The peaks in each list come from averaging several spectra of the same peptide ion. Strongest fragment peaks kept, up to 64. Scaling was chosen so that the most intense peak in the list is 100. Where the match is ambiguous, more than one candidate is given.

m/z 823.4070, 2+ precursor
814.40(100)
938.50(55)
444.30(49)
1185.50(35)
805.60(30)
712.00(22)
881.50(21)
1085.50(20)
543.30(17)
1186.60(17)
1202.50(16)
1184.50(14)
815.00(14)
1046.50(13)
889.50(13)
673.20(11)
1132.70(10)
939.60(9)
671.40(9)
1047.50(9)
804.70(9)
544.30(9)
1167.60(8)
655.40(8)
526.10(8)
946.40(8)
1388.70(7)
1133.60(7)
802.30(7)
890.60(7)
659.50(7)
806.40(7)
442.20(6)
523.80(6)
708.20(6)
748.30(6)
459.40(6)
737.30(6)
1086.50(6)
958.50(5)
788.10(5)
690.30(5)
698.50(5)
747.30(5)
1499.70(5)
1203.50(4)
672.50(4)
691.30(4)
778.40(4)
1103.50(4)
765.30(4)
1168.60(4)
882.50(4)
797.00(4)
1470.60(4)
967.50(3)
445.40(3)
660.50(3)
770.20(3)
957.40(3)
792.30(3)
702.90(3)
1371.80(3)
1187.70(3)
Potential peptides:
1. QESDTFGPIQVPAEK [99%]
Modifications: none
Chemical formula: C72H112N18O26
Bonds covered: 7 of 14
From protein: Fumarate hydratase, mitochondrial (fum1, O94552)
Residues whose order the peaks leave open: Q1-E2, S3-D4, T5-F6, P8-I9, P12-K15
Annotated peaks: b4-H2O 442.20 | y4 444.30 | y4 isotope 445.40 | y5 543.30 | y6 671.40 | y6 isotope 672.50 | b6-H2O 690.30 | b6 708.20 | a7 737.30 | b7-H2O 747.30 | b7-NH3 748.30 | b7 765.30 | prec-H2O++ 814.40 | y8 881.50 | y8 isotope 882.50 | y9 938.50 | y9 isotope 939.60 | b9-H2O 957.40 | b9-NH3 958.50 | y10 or b10-H2O 1085.50 | b10 1103.50 | b11-H2O 1184.50 | b11-NH3 1185.50 | y11 1186.60 | y11 isotope 1187.70 | b11 1202.50 | b11 isotope 1203.50 | y13 1388.70

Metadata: Derived from Schizosaccharomyces pombe. Precursor fragmentation: CID. Low-resolution MS/MS; allow 0.5 m/z on fragment masses.